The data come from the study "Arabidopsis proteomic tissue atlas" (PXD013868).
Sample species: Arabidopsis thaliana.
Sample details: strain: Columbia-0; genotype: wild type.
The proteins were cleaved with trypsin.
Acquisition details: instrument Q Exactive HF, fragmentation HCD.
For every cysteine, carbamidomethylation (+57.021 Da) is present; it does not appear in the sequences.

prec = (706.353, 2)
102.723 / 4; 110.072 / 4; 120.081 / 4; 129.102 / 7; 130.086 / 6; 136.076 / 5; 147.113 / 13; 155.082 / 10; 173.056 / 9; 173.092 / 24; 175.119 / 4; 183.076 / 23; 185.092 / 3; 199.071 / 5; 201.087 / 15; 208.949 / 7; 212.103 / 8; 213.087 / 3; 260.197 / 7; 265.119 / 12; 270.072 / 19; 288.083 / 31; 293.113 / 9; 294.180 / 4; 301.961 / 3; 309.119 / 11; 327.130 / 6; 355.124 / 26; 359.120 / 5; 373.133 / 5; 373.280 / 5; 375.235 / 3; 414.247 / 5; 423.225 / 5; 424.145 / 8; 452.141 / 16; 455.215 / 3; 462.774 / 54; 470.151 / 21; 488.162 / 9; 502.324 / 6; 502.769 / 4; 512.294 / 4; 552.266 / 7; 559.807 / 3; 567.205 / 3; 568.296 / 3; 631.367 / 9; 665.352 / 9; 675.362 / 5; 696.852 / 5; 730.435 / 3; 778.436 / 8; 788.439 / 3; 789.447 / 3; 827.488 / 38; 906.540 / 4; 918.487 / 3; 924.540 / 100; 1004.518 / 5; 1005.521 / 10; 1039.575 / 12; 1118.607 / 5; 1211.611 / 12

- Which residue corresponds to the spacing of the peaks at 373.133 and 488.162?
  The interval measures 115.029 and matches aspartate (D), residue mass 115.027.

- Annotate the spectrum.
  147.113 is y1 +K; 260.197 is y2 +L; 373.280 is y3 +I; 502.324 is y4 +E; 631.367 is y5 +E; 730.435 is y6 +V; 827.488 is y7 +P; 414.247 is y7²⁺; 924.540 is y8 +P; 462.774 is y8²⁺; 1039.575 is y9 +D; 1211.611 is y11 +GD; 201.087 is b2 +EA; 373.133 is b4 +GD; 488.162 is b5 +D; 129.102 is y1-H2O; 130.086 is y1-NH3; 183.076 is b2-H2O; 355.124 is b4-H2O; 470.151 is b5-H2O; 567.205 is b6-H2O; 173.092 is a2; 173.056 is int. GD; 185.092 is int. DP-CO; 213.087 is int. DP; 288.083 is int. GDD; 294.180 is int. PPV; 359.120 is int. AGDD; 423.225 is int. PPVE; 455.215 is int. PVEE; 552.266 is int. PPVEE; 568.296 is int. PVEEI; 665.352 is int. PPVEEI

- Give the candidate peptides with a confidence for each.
  EAGDDPPVEEILK
Confidence: 0.99
Competing matches: none

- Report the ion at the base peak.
  The peak at m/z 924.540 comes from y8, that is, the last 8 residues (PPVEEILK), charge 1+.